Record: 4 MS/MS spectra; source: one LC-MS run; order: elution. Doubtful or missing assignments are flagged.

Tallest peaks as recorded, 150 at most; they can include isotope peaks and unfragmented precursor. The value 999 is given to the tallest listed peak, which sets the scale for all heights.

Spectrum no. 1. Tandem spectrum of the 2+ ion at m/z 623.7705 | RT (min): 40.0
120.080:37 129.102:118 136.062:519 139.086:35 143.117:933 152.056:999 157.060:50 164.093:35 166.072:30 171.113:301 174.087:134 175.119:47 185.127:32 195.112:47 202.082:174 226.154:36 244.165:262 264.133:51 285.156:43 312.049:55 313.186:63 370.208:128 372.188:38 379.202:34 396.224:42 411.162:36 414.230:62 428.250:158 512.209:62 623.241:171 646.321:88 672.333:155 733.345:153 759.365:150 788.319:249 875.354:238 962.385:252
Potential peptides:
1. GLNSSFETS[+79.9663]PK	confident, 99%
Assigned peaks: {"120.080": "F immonium", "129.102": "y1-H2O+", "143.117": "a2+", "171.113": "b2+", "174.087": "int(NS-CO)", "202.082": "int(NS)", "226.154": "y2-H2O+", "244.165": "y2+", "285.156": "b3+", "313.186": "y3-H3PO4+", "372.188": "b4+", "411.162": "y3+", "414.230": "y4-H3PO4+", "512.209": "y4+", "788.319": "y6+", "875.354": "y7+", "962.385": "y8+"}

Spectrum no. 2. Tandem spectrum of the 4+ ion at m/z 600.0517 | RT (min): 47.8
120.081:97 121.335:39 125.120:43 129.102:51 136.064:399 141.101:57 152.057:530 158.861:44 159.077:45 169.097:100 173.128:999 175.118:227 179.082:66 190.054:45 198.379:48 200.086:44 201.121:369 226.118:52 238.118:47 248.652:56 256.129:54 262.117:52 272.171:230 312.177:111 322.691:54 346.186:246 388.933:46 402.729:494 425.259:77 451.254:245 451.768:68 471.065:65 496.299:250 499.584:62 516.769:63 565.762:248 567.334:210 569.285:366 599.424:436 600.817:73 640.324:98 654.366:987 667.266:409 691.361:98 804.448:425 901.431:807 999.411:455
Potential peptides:
1. TNHRLS[+79.9663]LPMPASGTSLSAAIHR	tentative, 60%
2. T[+79.9663]NHRLSLPMPASGTSLSAAIHR	doubtful, 25%
Localization is not certain.
Assigned peaks, taking the likeliest candidate: {"175.118": "y1+", "238.118": "int(PAS-H2O)", "248.652": "y4++", "256.129": "int(PAS)", "312.177": "y2+", "346.186": "b6-H3PO4++", "402.729": "b7-H3PO4++", "425.259": "y3+", "451.254": "b8-H3PO4++", "496.299": "y4+", "516.769": "b9-H3PO4++", "565.762": "b9++", "567.334": "y5+", "654.366": "y6+", "691.361": "b6-H3PO4+", "804.448": "b7-H3PO4+"}

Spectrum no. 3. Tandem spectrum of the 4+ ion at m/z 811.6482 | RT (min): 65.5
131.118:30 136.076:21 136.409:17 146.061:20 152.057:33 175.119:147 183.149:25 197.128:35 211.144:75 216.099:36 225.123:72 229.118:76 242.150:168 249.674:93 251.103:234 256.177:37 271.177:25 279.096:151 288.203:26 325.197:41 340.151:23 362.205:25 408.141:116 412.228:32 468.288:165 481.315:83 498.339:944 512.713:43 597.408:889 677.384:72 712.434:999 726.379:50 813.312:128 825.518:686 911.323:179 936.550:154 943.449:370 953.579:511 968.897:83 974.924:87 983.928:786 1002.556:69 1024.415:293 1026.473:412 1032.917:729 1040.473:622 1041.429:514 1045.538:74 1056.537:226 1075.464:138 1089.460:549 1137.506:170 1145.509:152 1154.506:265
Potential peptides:
1. RVS[+79.9663]SSSELDLPSGDHC[+57.0215]EAGLLQLDVPLLR	tentative, 40%
2. RVSSS[+79.9663]SELDLPSGDHC[+57.0215]EAGLLQLDVPLLR	doubtful, 25%
3. RVSS[+79.9663]SSELDLPSGDHC[+57.0215]EAGLLQLDVPLLR	doubtful, 20%
4. RVSSSS[+79.9663]ELDLPSGDHC[+57.0215]EAGLLQLDVPLLR	doubtful, 15%
Localization is not certain.
Assigned peaks, taking the likeliest candidate: {"175.119": "y1+", "183.149": "int(LP-CO)", "197.128": "int(VP)", "211.144": "int(LP)", "229.118": "int(LD)", "242.150": "int(LQ)", "249.674": "y4++", "256.177": "b2+", "271.177": "y2-NH3+", "288.203": "y2+", "325.197": "b3-H3PO4+", "412.228": "b4-H3PO4+", "468.288": "y8-H2O++", "481.315": "y4-NH3+", "498.339": "y4+", "597.408": "y5+", "712.434": "y6+", "813.312": "b7+", "825.518": "y7+", "936.550": "y8-NH3+", "943.449": "b9-H3PO4+", "953.579": "y8+", "968.897": "b17++", "983.928": "b19-H3PO4++", "1032.917": "b19++", "1040.473": "b20-H3PO4++", "1041.429": "b9+", "1045.538": "y19++", "1056.537": "b10-H3PO4+", "1089.460": "b20++", "1154.506": "b10+"}

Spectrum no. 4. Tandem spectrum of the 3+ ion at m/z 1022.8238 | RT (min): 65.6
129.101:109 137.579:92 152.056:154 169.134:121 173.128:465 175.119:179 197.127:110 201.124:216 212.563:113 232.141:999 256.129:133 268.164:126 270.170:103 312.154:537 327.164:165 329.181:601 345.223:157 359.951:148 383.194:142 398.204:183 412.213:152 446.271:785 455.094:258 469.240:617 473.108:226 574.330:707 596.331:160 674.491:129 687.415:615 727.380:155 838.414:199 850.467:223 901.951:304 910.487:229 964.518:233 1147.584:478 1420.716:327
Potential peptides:
1. TVQPVAMGPDGLPVDASSVS[+79.9663]NNYIQTLGR	confident, 98%
Assigned peaks: {"169.134": "int(PV-CO)", "173.128": "a2+", "175.119": "y1+", "197.127": "int(PV)", "201.124": "b2+", "232.141": "y2+", "268.164": "int(PVA)", "312.154": "b3-NH3+", "329.181": "b3+", "345.223": "y3+", "383.194": "int(PDGL)", "446.271": "y4+", "574.330": "y5+", "596.331": "b6+", "687.415": "y6+", "727.380": "b7+", "850.467": "y7+", "901.951": "y17-H3PO4++", "964.518": "y8+", "1147.584": "y10-H3PO4+", "1420.716": "y13-H3PO4+"}

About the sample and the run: Origin (species): Homo sapiens. Sample conditions: material: cancer cell line. The peptides come from proteins digested with trypsin. Spectra were acquired on Q Exactive Plus.